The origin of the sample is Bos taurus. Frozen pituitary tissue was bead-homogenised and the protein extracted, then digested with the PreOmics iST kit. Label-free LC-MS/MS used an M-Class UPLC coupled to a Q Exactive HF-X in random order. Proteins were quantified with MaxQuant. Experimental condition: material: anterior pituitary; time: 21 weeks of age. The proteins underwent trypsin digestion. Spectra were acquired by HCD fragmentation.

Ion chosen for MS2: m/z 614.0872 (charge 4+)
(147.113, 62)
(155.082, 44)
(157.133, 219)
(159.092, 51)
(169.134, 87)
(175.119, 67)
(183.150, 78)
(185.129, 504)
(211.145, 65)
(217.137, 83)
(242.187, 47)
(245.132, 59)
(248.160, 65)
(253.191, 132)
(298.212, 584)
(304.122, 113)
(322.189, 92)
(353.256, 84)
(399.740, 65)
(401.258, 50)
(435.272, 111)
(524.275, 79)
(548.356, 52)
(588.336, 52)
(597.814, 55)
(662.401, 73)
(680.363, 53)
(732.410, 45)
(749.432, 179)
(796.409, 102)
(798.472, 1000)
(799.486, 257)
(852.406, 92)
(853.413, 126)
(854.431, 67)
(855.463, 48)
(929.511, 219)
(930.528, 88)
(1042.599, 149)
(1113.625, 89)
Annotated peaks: y6 = 749.432; y3 = 435.272; b15(2+) = 796.409; y2 = 322.189; y5 = 662.401; y1 = 175.119; b10(2+) = 597.814; y4 = 548.356; y6-NH3 = 732.410
Proposed peptides:
1. QARPEELRVDPVSGGLSNLLFR [fairly high, 90%]
Mods: none | Matched intensity: 14% | Cleavages seen: 8 of 21 | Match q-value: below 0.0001 | Protein's organism: Bos taurus | Residues whose order the peaks leave open: Q1-D10, P11-G15